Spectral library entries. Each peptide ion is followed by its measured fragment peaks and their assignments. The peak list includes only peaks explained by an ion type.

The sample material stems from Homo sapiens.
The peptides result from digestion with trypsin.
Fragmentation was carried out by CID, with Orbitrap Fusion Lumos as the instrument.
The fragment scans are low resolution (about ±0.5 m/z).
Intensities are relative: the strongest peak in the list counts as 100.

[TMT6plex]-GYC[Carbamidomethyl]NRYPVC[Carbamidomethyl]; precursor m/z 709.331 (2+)
375.20  18 "y3"; 440.67  36 "b5^2"; 450.21  11 "b2"; 522.23  26 "b6^2"
538.14  19 "y4"; 620.43  100 "b8^2"; 677.33  17 "y5-17"; 700.75  81 "precursor-18^2"
724.23  10 "b4"; 863.33  19 "b5-17"; 880.31  18 "b5"; 968.40  19 "y7"
1026.51  63 "b6-17"; 1043.46  12 "b6"; 1239.54  12 "b8"
Assignment confidence: high, 99%